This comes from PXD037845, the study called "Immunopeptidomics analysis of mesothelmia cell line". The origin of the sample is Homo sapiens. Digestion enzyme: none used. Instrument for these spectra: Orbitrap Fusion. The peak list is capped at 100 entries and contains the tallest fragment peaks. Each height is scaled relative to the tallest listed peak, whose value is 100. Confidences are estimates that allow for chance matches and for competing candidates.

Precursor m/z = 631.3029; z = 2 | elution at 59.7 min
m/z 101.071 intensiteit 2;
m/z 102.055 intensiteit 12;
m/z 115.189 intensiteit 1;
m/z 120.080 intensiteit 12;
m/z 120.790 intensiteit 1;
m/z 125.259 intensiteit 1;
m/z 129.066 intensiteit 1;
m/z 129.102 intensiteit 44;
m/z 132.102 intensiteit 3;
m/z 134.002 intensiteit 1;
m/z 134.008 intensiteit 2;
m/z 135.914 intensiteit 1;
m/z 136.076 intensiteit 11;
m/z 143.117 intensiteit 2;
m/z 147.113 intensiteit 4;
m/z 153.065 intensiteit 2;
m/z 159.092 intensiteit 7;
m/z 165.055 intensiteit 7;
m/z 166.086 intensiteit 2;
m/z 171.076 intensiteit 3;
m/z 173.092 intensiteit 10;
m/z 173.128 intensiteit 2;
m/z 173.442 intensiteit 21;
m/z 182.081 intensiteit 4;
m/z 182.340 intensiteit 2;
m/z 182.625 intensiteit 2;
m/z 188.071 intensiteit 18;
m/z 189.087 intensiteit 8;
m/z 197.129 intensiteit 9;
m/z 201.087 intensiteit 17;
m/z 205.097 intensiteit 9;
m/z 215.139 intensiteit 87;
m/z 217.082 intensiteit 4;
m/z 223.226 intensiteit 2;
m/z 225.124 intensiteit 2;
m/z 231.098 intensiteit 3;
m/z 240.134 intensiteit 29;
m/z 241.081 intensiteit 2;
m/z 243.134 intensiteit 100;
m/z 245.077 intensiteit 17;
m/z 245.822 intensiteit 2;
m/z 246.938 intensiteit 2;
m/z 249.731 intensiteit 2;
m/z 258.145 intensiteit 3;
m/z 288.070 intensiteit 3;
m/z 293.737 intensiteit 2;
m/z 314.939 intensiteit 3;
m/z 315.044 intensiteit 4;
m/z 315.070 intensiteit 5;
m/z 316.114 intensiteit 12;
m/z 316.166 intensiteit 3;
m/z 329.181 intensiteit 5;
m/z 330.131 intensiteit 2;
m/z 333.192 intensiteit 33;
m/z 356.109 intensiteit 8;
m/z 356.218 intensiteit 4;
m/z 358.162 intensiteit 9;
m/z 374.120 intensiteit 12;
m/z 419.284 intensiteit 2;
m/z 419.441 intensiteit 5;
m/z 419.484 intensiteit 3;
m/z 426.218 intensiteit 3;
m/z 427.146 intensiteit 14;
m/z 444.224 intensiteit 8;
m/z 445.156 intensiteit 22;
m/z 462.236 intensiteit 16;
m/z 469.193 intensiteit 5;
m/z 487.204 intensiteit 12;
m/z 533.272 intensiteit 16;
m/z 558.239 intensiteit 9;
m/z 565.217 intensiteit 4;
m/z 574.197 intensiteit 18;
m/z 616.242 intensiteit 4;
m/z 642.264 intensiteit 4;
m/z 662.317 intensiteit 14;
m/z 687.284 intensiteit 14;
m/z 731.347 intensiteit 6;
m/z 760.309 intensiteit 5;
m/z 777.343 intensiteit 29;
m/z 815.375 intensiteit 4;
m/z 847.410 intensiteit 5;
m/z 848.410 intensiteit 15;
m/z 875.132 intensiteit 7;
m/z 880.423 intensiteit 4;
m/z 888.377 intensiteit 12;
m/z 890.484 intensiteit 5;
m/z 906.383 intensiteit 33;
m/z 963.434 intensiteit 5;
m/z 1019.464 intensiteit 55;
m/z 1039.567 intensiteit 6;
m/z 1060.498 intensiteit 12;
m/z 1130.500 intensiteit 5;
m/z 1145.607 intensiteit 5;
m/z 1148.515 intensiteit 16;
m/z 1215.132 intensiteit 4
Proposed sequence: IEIEDEAEKW 0.99
Mods: none
Formula: C56H84N12O21
Share of listed intensity explained: 64%
Bond coverage: 9 of 9
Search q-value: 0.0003
Source protein: Tripartite motif-containing protein 29 (TRIM29, Q14134)
Species: Homo sapiens
Precursor neutral mass: 1260.591 Da
Order not fixed by the main ion series: none
Annotated peaks: 102.06 = imm E | 159.09 = imm W | 173.09 = EA-CO internal | 201.09 = EA internal | 205.10 = y1 | 215.14 = a2 | 217.08 = ED-CO internal | 225.12 = b2-H2O | 240.13 = EK-H2O internal | 243.13 = b2 | 245.08 = ED internal | 258.15 = EK internal | 316.11 = DEA internal | 316.17 = y2-NH3 | 329.18 = AEK internal | 330.13 = EAE internal | 333.19 = y2 | 356.11 = EDE-H2O internal | 356.22 = b3 | 358.16 = IED internal | 374.12 = EDE internal | 444.22 = y3-H2O | 445.16 = EDEA internal | 462.24 = y3 | 487.20 = EIED internal | 533.27 = y4 | 662.32 = y5 | 760.31 = y6-NH3 | 777.34 = y6 | 888.38 = y7-H2O | 906.38 = y7 | 1019.46 = y8 | 1130.50 = y9-H2O | 1148.52 = y9